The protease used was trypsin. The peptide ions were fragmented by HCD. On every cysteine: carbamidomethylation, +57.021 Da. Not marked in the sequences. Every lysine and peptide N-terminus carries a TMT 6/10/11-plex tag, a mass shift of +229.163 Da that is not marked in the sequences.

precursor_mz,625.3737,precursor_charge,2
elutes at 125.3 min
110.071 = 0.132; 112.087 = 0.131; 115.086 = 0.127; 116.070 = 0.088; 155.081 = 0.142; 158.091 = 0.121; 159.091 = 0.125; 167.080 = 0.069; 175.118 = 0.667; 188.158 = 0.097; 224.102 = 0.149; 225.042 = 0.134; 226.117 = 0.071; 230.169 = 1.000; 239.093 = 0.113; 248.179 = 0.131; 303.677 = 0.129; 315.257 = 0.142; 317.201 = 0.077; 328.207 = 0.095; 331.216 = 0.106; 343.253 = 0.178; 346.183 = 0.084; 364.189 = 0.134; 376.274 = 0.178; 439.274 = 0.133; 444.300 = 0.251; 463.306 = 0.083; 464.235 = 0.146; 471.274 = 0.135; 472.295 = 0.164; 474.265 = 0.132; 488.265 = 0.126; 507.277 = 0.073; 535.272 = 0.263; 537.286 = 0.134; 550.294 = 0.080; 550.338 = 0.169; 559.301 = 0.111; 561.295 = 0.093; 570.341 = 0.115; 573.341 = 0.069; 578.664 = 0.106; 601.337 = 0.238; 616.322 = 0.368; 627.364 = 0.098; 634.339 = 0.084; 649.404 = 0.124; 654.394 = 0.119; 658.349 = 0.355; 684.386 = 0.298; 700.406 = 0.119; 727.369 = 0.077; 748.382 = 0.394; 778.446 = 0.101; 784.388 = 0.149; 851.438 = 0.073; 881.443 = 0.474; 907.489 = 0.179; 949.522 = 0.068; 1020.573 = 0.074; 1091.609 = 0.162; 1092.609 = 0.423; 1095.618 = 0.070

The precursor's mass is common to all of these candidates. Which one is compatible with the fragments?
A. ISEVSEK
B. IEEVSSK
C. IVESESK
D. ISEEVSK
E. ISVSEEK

Which one? B, IEEVSSK. Matches among the b and y ions: 3 for A, 10 for B, 4 for C, 4 for D and 3 for E.

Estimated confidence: high, 99%
Peak annotations:
m/z 230.169: cleaved tag
m/z 315.257: a1
m/z 343.253: b1
m/z 376.274: y1
m/z 444.300: a2
m/z 463.306: y2
m/z 472.295: b2
m/z 550.338: y3
m/z 573.341: a3
m/z 601.337: b3
m/z 649.404: y4
m/z 700.406: b4
m/z 778.446: y5
m/z 907.489: y6